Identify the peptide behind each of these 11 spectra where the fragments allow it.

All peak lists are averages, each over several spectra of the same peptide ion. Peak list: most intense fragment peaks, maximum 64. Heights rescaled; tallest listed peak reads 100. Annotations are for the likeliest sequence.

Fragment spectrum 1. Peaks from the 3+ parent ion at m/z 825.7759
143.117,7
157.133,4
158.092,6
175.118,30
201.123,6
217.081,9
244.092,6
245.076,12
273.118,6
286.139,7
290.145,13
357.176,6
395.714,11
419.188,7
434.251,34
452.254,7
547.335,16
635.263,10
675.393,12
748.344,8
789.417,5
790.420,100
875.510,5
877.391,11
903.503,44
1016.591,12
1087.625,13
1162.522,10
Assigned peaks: 175.118 [y1 +R] | 290.145 [y2 +D] | 419.188 [y3 +E] | 635.263 [y5 +SE] | 748.344 [y6 +L] | 877.391 [y7 +E] | 1162.522 [y10 +GLD] | 434.251 [b1 +(+304.21)-E] | 547.335 [b2 +L] | 675.393 [b3 +Q] | 790.420 [b4 +D] | 903.503 [b5 +I] | 1016.591 [b6 +I] | 1087.625 [b7 +A] | 158.092 [y1-NH3] | 273.118 [y2-NH3] | 875.510 [a5] | 201.123 [internal LS] | 217.081 [internal SE] | 244.092 [internal QD] | 245.076 [internal DE] | 286.139 [internal GLD] | 357.176 [internal LQD]
Matches:
1) (+304.21)-ELQDIIAILGLDELSEEDR 0.99
Theoretical neutral mass: 2474.3059 Da | Intensity explained: 92%

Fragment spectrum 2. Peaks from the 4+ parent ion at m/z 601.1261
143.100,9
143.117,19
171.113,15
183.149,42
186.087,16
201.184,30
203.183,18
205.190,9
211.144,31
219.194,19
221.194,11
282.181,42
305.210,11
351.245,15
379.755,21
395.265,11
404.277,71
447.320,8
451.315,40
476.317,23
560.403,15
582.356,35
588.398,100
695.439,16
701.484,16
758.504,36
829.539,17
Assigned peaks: 451.315 [y1 +K(+304.21)] | 582.356 [y2 +M] | 695.439 [y3 +L] | 404.277 [b1 +(+304.21)-V] | 588.398 [b3 +AI] | 701.484 [b4 +L] | 758.504 [b5 +G] | 829.539 [b6 +A] | 447.320 [a2] | 560.403 [a3] | 143.117 [internal LG-CO] | 171.113 [internal LG] | 183.149 [internal PL-CO] | 186.087 [internal GQ] | 211.144 [internal PL] | 282.181 [internal PLA] | 395.265 [internal PLAL] | 305.210 [intact tag]
Matches:
1) (+304.21)-VAILGAAGGIGQPLALLMK(+304.21) 0.90
Theoretical neutral mass: 2400.4752 Da | Intensity explained: 78%

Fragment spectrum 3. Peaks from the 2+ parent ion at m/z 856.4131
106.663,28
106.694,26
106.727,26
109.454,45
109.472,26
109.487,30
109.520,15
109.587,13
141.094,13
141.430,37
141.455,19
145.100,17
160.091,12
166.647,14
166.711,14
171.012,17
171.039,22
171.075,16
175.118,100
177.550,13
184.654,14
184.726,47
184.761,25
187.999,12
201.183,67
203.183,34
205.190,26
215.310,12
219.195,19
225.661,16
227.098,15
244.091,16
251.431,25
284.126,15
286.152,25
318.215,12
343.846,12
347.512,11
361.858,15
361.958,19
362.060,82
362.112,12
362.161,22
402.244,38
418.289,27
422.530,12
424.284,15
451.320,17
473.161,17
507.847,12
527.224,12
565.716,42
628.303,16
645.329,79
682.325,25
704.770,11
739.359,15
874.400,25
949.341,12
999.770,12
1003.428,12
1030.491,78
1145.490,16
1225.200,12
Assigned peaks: 175.118 [y1 +R] | 402.244 [y3 +VQ] | 645.329 [y5 +NE] | 874.400 [y8 +GGD] | 1030.491 [y10 +GV] | 682.325 [b3 +(+304.21)-FDD] | 739.359 [b4 +G] | 286.152 [y2-NH3] | 628.303 [y5-NH3] | 424.284 [a1]
Matches:
1) (+304.21)-FDDGVGGDNEVQR 0.99
Theoretical neutral mass: 1710.8116 Da | Intensity explained: 27%

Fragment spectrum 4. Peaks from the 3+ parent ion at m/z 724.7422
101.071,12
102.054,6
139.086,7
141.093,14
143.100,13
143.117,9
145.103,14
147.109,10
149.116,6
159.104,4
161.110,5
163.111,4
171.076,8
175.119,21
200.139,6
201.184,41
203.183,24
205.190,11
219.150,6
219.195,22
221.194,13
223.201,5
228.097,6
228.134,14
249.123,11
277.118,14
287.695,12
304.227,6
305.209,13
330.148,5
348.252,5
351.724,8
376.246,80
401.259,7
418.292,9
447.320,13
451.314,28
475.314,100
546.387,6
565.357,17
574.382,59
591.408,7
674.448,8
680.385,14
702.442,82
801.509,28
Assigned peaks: 451.314 [y1 +K(+304.21)] | 565.357 [y2 +N] | 680.385 [y3 +D] | 376.246 [b1 +(+304.21)-A] | 475.314 [b2 +V] | 574.382 [b3 +V] | 702.442 [b4 +Q] | 801.509 [b5 +V] | 348.252 [a1] | 447.320 [a2] | 546.387 [a3] | 674.448 [a4] | 200.139 [internal VQ-CO] | 228.134 [internal VQ] | 249.123 [internal FE-CO] | 277.118 [internal FE] | 101.071 [immonium Q] | 102.054 [immonium E] | 305.209 [intact tag]
Matches:
1) (+304.21)-AVVQVFEGTSGIDNK(+304.21) 0.99
Theoretical neutral mass: 2171.2048 Da | Intensity explained: 63%

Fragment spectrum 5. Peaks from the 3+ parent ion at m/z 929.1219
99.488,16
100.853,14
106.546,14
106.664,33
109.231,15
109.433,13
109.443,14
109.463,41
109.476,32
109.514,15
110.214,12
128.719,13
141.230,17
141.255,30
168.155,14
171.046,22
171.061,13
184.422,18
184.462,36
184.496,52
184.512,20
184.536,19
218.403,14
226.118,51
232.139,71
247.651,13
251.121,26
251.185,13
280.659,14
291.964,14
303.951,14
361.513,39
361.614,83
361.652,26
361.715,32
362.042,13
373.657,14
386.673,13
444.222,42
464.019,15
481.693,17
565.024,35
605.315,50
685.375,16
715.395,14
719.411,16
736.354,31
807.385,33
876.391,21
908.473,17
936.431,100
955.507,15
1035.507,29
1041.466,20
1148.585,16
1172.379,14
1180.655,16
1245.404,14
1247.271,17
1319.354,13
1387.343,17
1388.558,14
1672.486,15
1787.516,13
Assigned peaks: 232.139 [y2 +GR] | 444.222 [y4 +PD] | 605.315 [b3 +(+304.21)-GNE] | 736.354 [b4 +M] | 807.385 [b5 +A] | 936.431 [b6 +E] | 1035.507 [b7 +V] | 1148.585 [b8 +L] | 955.507 [y9-CH4SO]
Matches:
1) (+304.21)-GNEMAEVLMDFPQLTM(+15.99)TLPDGR 0.65
2) (+304.21)-GNEMAEVLM(+15.99)DFPQLTMTLPDGR 0.25

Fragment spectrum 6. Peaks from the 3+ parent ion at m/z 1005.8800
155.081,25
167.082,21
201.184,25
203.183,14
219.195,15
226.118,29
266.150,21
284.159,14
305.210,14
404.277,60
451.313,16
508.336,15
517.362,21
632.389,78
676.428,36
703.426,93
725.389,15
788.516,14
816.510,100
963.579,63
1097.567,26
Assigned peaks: 451.313 [y1 +K(+304.21)] | 508.336 [y2 +G] | 725.389 [y4 +GC(+57.02)] | 1097.567 [y8] | 404.277 [b1 +(+304.21)-V] | 517.362 [b2 +L] | 632.389 [b3 +D] | 703.426 [b4 +A] | 816.510 [b5 +L] | 963.579 [b6 +F] | 788.516 [a5] | 155.081 [internal PG] | 226.118 [internal PGA] | 266.150 [internal PSV-H2O] | 284.159 [internal PSV] | 305.210 [intact tag]
Matches:
1) (+304.21)-VLDALFPSVLGGTC(+57.02)AIPGAFGC(+57.02)GK(+304.21) 0.90
Theoretical neutral mass: 3014.6183 Da | Intensity explained: 85%

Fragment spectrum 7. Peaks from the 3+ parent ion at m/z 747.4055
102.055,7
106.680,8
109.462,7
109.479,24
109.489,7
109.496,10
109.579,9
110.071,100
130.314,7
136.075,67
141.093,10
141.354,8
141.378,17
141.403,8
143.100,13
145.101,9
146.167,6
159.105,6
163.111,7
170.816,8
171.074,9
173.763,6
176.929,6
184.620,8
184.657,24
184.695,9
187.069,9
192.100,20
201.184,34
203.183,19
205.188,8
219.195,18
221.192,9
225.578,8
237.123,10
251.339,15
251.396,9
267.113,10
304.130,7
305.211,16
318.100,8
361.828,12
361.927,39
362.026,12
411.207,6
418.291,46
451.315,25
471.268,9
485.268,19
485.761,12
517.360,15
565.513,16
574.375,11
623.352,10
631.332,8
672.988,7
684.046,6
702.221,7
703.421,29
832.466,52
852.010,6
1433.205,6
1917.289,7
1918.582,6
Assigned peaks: 451.315 [y1 +K(+304.21)] | 418.291 [b1 +(+304.21)-I] | 517.360 [b2 +V] | 574.375 [b3 +G] | 703.421 [b4 +E] | 832.466 [b5 +E] | 485.268 [b6++ +H] | 102.055 [immonium E] | 110.071 [immonium H] | 136.075 [immonium Y] | 305.211 [intact tag]
Matches:
1) (+304.21)-IVGEEHYETAQ(+0.98)QVK(+304.21) 0.50
2) (+304.21)-IVGEEHYETAQQ(+0.98)VK(+304.21) 0.50

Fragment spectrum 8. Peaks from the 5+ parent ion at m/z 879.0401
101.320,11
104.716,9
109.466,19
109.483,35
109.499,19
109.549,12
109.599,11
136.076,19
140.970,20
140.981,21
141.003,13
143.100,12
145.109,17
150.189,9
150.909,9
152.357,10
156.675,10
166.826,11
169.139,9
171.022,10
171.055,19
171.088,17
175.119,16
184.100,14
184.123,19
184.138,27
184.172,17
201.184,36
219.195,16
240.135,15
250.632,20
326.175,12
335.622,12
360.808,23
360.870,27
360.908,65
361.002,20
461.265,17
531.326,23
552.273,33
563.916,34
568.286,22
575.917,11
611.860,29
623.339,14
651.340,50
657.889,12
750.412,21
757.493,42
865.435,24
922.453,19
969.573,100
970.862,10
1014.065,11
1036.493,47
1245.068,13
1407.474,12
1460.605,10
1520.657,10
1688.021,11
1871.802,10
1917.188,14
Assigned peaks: 175.119 [y1 +R] | 531.326 [y5] | 757.493 [y7 +LL] | 969.573 [y9 +PD] | 552.273 [b2 +(+304.21)-SC(+57.02)] | 651.340 [b3 +V] | 750.412 [b4 +V] | 865.435 [b5 +D] | 922.453 [b6 +G] | 1036.493 [b7 +N] | 623.339 [a3] | 326.175 [internal PDL] | 136.076 [immonium Y]
Matches:
1) (+304.21)-SC(+57.02)VVDGNVASVMC(+57.02)SYNQVNGK(+304.21)PTC(+57.02)ADPDLLSGVIR 0.90
Theoretical neutral mass: 4390.1639 Da | Intensity explained: 33%

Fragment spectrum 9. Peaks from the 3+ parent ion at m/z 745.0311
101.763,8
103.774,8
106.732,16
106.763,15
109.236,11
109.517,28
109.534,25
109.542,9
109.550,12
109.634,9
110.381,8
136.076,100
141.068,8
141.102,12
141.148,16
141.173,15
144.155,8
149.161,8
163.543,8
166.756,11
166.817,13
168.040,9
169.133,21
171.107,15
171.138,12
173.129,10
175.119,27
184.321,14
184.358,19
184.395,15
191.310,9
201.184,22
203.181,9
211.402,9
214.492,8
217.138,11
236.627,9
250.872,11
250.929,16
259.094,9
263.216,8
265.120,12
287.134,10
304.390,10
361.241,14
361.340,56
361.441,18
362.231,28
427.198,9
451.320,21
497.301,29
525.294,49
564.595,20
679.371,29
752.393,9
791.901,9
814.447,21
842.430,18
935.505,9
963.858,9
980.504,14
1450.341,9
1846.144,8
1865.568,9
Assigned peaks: 175.119 [y1 +R] | 752.393 [y6] | 980.504 [y8 +DL] | 362.231 [b1 +(+304.21)-G] | 525.294 [b2 +Y] | 679.371 [b4 +PG] | 842.430 [b5 +Y] | 287.134 [y2-NH3] | 497.301 [a2] | 814.447 [a5] | 136.076 [immonium Y]
Matches:
1) (+304.21)-GYPGYM(+15.99)YTDLATIYER 0.90
Theoretical neutral mass: 2232.0716 Da | Intensity explained: 32%

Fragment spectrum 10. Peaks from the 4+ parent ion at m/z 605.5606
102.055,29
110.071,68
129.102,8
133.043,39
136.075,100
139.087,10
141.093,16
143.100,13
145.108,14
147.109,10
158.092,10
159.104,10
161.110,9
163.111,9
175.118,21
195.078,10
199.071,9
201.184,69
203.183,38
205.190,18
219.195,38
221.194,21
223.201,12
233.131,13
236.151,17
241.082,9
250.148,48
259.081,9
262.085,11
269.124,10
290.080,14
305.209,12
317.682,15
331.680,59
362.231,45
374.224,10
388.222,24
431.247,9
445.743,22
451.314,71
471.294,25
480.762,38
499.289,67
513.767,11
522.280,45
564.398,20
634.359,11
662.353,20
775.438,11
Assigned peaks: 451.314 [y1 +K(+304.21)] | 564.398 [y2 +I] | 362.231 [b1 +(+304.21)-G] | 499.289 [b2 +H] | 250.148 [b2++] | 662.353 [b3 +Y] | 331.680 [b3++] | 775.438 [b4 +L] | 388.222 [b4++] | 480.762 [b6++ +NA] | 522.280 [b7-H2O++] | 471.294 [a2] | 634.359 [a3] | 262.085 [internal TC(+57.02)] | 290.080 [internal C(+57.02)E] | 102.055 [immonium E] | 110.071 [immonium H] | 133.043 [immonium C(cam)] | 136.075 [immonium Y] | 305.209 [intact tag]
Matches:
1) (+304.21)-GHYLNATAGTC(+57.02)EEM(+15.99)IK(+304.21) 0.90
Theoretical neutral mass: 2418.2133 Da | Intensity explained: 62%

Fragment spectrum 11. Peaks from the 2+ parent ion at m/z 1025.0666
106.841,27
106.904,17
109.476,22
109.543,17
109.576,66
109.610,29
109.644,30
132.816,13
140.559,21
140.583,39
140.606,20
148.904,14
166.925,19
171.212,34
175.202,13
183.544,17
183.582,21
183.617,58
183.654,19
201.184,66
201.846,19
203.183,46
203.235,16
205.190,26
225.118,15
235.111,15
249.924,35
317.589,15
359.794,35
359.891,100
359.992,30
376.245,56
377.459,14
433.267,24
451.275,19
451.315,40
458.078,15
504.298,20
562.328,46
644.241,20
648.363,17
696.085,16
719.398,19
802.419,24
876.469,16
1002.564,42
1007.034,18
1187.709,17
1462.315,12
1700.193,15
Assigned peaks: 451.315 [y1 +K(+304.21)] | 376.245 [b1 +(+304.21)-A] | 433.267 [b2 +G] | 504.298 [b3 +A] | 648.363 [b5 +GS] | 719.398 [b6 +A] | 802.419 [b7-H2O] | 1002.564 [b9-H2O]
Matches:
1) (+304.21)-AGAGSATLSMAYAAAK(+304.21) 0.90
Theoretical neutral mass: 2048.1186 Da | Intensity explained: 18%

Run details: Origin (species): Arabidopsis thaliana. Frag. method: HCD.